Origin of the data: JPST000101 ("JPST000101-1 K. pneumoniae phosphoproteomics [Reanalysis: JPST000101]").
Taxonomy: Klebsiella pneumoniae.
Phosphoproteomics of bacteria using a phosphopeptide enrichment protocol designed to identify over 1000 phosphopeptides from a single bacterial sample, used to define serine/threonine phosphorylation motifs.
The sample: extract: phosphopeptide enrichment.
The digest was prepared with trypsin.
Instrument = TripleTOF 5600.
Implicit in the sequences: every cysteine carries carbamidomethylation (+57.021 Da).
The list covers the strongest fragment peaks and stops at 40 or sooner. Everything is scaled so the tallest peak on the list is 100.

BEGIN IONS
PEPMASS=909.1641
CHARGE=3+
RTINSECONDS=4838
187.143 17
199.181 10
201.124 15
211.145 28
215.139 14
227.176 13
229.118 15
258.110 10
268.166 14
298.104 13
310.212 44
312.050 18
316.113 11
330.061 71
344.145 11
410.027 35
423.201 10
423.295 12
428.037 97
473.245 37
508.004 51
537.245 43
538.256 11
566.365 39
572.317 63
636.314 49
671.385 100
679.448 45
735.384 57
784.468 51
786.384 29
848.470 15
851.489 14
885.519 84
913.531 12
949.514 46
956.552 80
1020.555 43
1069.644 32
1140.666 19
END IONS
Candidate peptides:
#1 AGKPLVIIAEDVEGEALATLVVNTM(+15.99)R, probability 90%
PTMs: oxidation on M25 | Intensity explained: 63% | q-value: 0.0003 | Order taken from the database: A1-V6, I8-L17, T24-R26
Peak identities: 258.110 (int GEA), 298.104 (int AED-H2O), 310.212 (int PLV), 316.113 (int AED), 344.145 (int EDV), 423.201 (y3), 423.295 (int PLVI), 473.245 (y4-CH4SO), 537.245 (y4), 566.365 (b6), 572.317 (y5-CH4SO), 636.314 (y5), 671.385 (y6-CH4SO), 679.448 (b7), 735.384 (y6), 784.468 (y7-CH4SO), 848.470 (y7), 885.519 (y8-CH4SO), 949.514 (y8), 956.552 (y9-CH4SO), 1020.555 (y9)